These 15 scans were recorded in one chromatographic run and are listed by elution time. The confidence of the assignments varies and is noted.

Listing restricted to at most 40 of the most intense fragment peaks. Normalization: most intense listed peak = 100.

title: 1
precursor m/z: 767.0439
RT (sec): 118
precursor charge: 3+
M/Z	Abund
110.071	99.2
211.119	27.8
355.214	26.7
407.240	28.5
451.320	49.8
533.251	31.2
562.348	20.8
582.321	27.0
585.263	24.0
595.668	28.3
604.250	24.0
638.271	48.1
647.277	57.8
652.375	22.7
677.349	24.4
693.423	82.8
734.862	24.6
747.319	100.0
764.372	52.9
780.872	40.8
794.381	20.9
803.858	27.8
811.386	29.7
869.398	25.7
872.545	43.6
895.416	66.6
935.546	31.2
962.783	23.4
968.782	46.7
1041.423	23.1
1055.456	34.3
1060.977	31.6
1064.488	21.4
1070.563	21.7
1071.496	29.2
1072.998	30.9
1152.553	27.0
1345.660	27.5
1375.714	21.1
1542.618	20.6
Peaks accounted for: {"110.071": "immonium H", "451.320": "y1+", "562.348": "y2-NH3+", "638.271": "b8-H2O++", "647.277": "b8++", "677.349": "b3+", "693.423": "y3+", "747.319": "b10++", "764.372": "b4+", "803.858": "b11++", "869.398": "y12++", "895.416": "b5+", "935.546": "y5+", "1055.456": "b6+"}
Proposed peptide: [+304.2071]-QEDSMC[+57.0215]THAEINQK[+304.2071], probability 0.99

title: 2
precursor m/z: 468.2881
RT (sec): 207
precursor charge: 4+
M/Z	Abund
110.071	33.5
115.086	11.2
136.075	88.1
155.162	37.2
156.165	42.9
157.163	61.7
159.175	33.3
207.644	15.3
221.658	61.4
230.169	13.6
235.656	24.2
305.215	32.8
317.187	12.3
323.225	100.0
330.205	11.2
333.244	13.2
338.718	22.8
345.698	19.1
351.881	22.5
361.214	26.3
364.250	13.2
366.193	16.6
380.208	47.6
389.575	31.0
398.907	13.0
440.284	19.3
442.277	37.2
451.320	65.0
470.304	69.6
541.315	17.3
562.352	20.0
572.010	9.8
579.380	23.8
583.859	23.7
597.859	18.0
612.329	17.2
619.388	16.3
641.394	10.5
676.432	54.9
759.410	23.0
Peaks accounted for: none made
Proposed peptide: unidentified

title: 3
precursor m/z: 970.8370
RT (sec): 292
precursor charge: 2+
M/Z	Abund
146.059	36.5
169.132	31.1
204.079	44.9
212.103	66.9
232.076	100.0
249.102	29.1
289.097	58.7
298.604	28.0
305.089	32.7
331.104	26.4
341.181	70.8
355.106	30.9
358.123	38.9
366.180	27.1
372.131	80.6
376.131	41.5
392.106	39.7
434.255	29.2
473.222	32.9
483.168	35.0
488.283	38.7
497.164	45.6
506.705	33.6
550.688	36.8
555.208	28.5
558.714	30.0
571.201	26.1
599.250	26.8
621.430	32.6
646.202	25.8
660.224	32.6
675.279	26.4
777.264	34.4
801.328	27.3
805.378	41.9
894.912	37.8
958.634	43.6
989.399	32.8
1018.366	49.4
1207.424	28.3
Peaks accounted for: none made
Proposed peptide: unassigned

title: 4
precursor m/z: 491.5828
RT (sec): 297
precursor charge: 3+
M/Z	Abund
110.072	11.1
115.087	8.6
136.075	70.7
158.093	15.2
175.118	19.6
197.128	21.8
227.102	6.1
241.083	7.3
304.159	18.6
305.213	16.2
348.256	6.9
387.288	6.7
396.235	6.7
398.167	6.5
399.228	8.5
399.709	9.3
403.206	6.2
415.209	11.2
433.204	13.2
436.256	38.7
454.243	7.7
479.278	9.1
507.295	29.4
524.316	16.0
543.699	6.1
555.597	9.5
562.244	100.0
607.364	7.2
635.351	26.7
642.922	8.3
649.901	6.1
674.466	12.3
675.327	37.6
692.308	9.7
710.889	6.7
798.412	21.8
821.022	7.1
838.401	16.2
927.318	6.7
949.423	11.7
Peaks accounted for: {"136.075": "immonium Y", "158.093": "y1-NH3+", "175.118": "y1+", "304.159": "y2+", "305.213": "intact tag", "433.204": "y3+", "436.256": "b1+", "507.295": "b2+", "562.244": "y4+", "607.364": "a3+", "635.351": "b3+", "675.327": "y5+", "798.412": "b4+", "838.401": "y6+", "949.423": "y7-NH3+"}
Proposed peptide: [+304.2071]-MAQYLEEER, probability 0.99

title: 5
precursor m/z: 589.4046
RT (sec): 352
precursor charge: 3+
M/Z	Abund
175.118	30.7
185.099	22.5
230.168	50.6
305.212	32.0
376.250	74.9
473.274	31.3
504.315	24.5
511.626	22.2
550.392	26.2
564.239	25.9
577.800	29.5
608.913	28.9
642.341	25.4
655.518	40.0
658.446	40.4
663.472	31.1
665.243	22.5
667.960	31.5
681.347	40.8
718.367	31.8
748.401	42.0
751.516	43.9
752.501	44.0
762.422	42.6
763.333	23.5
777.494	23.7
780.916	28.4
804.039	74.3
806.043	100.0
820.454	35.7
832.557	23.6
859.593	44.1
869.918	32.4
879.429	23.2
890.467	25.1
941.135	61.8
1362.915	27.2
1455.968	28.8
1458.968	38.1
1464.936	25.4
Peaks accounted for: {"305.212": "intact tag", "376.250": "b1+", "550.392": "y2+", "608.913": "b6++", "658.446": "b7++", "663.472": "y3+", "859.593": "y5+"}
Proposed peptide: [+304.2071]-AVK[+304.2071]PVLVK[+304.2071], probability 0.60

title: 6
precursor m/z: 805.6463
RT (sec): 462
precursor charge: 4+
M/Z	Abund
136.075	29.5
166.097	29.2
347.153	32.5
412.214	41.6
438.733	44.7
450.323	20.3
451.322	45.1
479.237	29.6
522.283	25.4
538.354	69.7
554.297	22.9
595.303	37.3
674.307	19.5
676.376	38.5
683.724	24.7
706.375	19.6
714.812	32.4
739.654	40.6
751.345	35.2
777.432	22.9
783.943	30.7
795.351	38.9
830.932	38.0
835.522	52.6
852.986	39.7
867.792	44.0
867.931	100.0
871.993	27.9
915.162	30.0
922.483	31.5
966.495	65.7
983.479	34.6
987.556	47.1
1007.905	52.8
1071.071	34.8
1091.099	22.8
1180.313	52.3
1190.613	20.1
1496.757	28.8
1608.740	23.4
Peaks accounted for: {"136.075": "immonium Y", "451.322": "y1+", "538.354": "y2+", "676.376": "b3+", "922.483": "b5+", "983.479": "y15++", "1496.757": "y11-H2O+", "1608.740": "b11+"}
Proposed peptide: [+304.2071]-EEIM[+15.9949]VQGM[+15.9949]PQEPVNIEEGDGYSK[+304.2071], probability 0.90

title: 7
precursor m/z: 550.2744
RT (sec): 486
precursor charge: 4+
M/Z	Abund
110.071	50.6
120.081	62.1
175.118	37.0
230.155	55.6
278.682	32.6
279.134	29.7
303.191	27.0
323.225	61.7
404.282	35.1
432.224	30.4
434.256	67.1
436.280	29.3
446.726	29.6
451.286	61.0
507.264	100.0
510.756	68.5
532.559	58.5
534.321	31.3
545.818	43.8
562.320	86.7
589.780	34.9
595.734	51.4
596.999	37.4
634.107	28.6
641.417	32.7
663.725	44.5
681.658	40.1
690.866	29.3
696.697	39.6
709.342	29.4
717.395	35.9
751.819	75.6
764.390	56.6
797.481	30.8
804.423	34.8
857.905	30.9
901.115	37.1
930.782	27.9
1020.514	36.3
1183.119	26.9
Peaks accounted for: {"120.081": "immonium F", "175.118": "y1+", "434.256": "b1+", "507.264": "y4+", "534.321": "a2+", "562.320": "b2+", "709.342": "y12-NH3++", "764.390": "b4+", "1020.514": "b6+"}
Proposed peptide: [+304.2071]-EQMAQQLAEETQGFQR, probability 0.90

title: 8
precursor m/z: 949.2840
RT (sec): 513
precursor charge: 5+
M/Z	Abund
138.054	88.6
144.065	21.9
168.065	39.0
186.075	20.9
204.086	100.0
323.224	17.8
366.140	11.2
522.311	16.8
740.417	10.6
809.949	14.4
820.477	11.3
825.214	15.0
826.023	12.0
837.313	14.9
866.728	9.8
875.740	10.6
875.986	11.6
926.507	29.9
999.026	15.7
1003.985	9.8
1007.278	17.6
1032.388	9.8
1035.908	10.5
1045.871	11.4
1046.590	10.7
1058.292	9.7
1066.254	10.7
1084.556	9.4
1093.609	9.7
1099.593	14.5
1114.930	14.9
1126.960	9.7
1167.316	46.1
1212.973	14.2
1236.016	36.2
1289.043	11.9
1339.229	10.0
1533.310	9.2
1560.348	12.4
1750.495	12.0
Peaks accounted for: none made
Proposed peptide: none found

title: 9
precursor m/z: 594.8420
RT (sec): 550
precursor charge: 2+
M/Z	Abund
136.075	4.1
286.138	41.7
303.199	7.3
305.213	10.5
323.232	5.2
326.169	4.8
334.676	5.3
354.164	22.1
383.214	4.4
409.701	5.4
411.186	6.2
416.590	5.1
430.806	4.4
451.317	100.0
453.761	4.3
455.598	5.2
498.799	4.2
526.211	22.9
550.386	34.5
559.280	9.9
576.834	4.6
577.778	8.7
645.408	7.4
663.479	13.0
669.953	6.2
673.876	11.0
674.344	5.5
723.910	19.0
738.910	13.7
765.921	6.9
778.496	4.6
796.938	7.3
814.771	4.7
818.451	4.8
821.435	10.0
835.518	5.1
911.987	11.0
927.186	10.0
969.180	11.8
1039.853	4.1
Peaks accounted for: none made
Proposed peptide: unidentified

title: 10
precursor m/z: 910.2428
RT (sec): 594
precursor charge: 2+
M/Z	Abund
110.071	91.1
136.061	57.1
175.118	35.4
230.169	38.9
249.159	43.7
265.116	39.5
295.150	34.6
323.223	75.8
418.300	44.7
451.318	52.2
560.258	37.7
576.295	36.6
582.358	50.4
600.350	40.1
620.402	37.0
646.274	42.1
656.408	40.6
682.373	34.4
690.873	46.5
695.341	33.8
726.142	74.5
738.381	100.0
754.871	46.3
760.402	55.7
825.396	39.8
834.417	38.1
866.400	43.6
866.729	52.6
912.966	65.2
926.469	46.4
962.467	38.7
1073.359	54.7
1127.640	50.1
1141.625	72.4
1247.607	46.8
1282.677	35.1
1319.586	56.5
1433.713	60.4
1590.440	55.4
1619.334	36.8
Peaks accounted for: none made
Proposed peptide: no peptide assigned

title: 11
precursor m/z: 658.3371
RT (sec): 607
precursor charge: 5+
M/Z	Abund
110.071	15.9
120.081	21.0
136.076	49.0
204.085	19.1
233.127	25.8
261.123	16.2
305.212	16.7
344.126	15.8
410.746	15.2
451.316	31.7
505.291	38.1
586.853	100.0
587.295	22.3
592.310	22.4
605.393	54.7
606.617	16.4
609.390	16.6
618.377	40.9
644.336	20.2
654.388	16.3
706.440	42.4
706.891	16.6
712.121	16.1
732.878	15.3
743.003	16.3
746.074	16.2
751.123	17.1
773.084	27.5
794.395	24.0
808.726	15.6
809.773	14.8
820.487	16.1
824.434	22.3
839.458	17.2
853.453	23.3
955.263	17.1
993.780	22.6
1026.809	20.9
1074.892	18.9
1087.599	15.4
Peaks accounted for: {"136.076": "immonium Y", "305.212": "intact tag", "344.126": "int. PMD", "451.316": "y1+", "505.291": "b2+", "586.853": "y7++", "618.377": "b3+", "853.453": "y12++"}
Proposed peptide: [+304.2071]-EALPMDTEVYESPYADPEEIRPK[+304.2071], probability 0.60

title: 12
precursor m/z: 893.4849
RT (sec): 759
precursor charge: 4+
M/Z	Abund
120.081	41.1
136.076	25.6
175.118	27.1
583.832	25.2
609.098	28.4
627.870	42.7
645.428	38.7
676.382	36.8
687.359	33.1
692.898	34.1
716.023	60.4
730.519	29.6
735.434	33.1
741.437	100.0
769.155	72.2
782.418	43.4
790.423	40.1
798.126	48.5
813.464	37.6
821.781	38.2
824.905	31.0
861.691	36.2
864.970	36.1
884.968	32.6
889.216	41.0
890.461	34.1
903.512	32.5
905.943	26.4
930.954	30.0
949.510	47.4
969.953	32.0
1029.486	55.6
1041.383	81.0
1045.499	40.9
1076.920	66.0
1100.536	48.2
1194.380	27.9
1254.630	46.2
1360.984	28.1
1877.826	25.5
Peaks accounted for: {"676.382": "b3+", "692.898": "y6++", "790.423": "b4+", "889.216": "parent-NH3++++", "903.512": "b5+"}
Proposed peptide: [+304.2071]-ELENLLSQEEEENIVLEEENK[+304.2071]K[+304.2071], probability 0.60

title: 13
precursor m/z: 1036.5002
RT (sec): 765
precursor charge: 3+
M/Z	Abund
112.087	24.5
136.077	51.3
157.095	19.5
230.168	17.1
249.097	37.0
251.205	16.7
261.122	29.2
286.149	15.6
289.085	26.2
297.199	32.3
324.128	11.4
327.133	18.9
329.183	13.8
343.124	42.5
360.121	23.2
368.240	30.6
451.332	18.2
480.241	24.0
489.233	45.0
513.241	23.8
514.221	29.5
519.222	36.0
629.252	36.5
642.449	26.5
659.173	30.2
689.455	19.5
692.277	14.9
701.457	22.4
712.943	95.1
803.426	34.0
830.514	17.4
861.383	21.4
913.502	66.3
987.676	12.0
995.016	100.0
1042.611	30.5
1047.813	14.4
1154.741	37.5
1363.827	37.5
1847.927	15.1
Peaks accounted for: none made
Proposed peptide: not identified

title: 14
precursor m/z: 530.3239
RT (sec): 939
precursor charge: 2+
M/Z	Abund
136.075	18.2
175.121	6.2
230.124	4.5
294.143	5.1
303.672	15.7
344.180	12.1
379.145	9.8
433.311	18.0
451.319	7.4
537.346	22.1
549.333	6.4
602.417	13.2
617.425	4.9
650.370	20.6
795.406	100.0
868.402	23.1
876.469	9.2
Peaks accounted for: none made
Proposed peptide: no confident match

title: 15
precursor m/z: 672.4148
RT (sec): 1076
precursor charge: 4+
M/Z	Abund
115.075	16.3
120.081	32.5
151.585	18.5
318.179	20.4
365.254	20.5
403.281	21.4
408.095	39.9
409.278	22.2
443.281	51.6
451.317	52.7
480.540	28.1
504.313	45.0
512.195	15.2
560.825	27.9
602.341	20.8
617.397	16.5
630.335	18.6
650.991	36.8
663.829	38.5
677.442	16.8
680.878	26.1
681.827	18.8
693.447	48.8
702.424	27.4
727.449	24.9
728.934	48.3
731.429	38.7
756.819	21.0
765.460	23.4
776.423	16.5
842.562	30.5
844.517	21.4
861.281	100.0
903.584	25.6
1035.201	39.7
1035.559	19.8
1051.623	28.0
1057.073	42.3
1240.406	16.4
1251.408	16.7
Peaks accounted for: {"120.081": "immonium F", "318.179": "int. FGL", "409.278": "int. VVLP", "443.281": "y5-H2O++", "451.317": "y1+", "504.313": "b2+", "617.397": "b3+", "693.447": "y3+", "731.429": "b4+", "844.517": "b5+", "903.584": "y5+"}
Proposed peptide: [+304.2071]-QALNLPDVFGLVVLPLELK[+304.2071], probability 0.85

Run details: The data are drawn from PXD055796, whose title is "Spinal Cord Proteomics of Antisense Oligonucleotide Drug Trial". Organism of origin: Homo sapiens. Experimental condition: run type: fraction series; material: spinal cord tissue; extract: high-pH reversed-phase peptide fraction; fraction: 49. Protease: trypsin. Acquisition details: instrument Orbitrap Astral, fragmentation HCD.